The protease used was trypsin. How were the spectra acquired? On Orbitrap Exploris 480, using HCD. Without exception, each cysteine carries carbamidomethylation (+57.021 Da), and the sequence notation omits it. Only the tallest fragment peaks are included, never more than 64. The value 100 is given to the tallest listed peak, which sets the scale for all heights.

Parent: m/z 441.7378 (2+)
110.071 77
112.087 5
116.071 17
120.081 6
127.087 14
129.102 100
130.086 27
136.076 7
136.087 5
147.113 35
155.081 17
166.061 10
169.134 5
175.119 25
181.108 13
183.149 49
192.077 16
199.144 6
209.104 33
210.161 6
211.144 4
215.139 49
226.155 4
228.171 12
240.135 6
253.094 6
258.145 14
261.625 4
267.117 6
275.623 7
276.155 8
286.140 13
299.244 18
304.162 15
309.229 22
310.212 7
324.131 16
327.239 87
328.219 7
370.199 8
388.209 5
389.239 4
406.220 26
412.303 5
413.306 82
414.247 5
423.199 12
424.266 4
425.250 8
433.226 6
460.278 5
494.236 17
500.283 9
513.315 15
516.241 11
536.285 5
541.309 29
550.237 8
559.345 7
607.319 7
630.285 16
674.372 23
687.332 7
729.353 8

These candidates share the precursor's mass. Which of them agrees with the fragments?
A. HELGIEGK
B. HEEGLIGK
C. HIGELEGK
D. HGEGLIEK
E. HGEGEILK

The peptide is HGEGLIEK (D).

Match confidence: 90%
Fragment ions:
y1	147.113
y2	276.155
y3	389.239
y5	559.345
b3	324.131
b5	494.236
b6	607.319
b6^2	304.162
y1-18	129.102
y1-17	130.086
y2-18	258.145
prec-17^2	433.226
immonium H	110.071